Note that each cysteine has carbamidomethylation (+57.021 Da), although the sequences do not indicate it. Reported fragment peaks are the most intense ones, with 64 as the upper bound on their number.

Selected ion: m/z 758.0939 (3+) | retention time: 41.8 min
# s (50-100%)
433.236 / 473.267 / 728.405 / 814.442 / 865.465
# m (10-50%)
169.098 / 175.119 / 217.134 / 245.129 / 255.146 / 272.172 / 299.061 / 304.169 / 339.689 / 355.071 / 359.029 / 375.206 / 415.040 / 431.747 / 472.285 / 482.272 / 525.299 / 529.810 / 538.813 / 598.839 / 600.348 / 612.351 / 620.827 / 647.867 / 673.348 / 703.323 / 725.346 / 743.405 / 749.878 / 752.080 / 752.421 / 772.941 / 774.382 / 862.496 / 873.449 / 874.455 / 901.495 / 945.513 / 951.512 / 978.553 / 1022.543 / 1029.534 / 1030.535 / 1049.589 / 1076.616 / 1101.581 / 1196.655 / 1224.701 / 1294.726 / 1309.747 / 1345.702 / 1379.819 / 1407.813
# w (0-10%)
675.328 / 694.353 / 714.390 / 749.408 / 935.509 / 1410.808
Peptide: LRAEHAALTLFAIHQQSLPR, probability 0.99
Molecular formula: C102H166N32O27
Cleavages seen: 14 of 19
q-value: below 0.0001
Species: Frankia alni
Precursor neutral mass: 2271.260 Da
Marked peaks: y1 (175.119), y2 (272.172), y4 (472.285), y5 (600.348), y6 (728.405), y7 (865.465), y7++ (433.236), y8 (978.553), y9 (1049.589), y9++ (525.299), y10 (1196.655), y10++ (598.839), y11 (1309.747), b5++ (304.169), b6++ (339.689), b7 (749.408), b7++ (375.206), b8 (862.496), b8++ (431.747), b9++ (482.272), b10 (1076.616), b10++ (538.813), b11++ (612.351), b12 (1294.726), b12++ (647.867), b13 (1407.813), b14++ (772.941), y2-NH3 (255.146), b9-H2O++ (473.267), b10-H2O++ (529.810), b17-H2O++ (935.509), a13 (1379.819), precursor-NH3+++ (752.421)

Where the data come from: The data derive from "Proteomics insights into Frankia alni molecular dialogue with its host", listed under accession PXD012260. The sample material stems from Frankia alni ACN14a. Recorded for this sample: strain: ACN14a. The protease here was trypsin. For these measurements the instrument was Q Exactive.